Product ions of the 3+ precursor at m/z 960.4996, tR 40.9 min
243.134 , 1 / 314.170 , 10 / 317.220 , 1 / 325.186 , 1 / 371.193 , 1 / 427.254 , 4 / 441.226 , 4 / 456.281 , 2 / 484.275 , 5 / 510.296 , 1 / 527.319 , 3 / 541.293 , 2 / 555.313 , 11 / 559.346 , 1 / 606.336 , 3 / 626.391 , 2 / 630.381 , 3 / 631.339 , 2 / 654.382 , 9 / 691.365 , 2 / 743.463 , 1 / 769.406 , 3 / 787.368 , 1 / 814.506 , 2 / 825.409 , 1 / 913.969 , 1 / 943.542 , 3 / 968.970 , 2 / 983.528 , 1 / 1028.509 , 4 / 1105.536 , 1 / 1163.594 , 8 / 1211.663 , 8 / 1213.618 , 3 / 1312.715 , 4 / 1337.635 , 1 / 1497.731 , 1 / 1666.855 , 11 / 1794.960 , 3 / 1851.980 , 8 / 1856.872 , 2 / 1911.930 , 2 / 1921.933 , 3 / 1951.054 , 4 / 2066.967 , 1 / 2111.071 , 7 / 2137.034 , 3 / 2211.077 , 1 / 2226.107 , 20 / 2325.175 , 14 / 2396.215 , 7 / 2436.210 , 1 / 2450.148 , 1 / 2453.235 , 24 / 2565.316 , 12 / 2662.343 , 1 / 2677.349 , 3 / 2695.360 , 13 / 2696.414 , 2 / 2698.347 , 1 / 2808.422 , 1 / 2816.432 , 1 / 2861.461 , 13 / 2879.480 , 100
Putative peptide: ALELGAVDC(cam)VGKPADATGT(-h2o)QEALAEIVAK - favoured
Precursor neutral mass: 2878.477 Da
Assignments:
int LE 243.134
b3 314.170
y3 317.220
int ELGA 371.193
b4 427.254
a5 456.281
b5 484.275
a6 527.319
b6 555.313
y5 559.346
y12 2+ 606.336
a7 626.391
y6 630.381
b7 654.382
b14 2+ 691.365
y7 743.463
b8 769.406
y8 814.506
y17-NH3 2+ 825.409
y9 943.542
b20 2+ 968.970
b10 1028.509
y12 1211.663
b12 1213.618
y13 1312.715
y17 1666.855
y18 1794.960
y19 1851.980
y20 1951.054
y21 2111.071
b22 2137.034
y22 2226.107
y23 2325.175
y24 2396.215
y25-NH3 2436.210
b25 2450.148
y25 2453.235
b27 2662.343
y27-H2O 2677.349
y27 2695.360
y28 2808.422
prec 2879.480

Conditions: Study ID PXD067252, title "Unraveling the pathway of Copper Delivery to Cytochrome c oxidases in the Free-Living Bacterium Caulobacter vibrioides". The sample originates from Caulobacter vibrioides NA1000. enzyme=trypsin. The instrument was timsTOF Pro.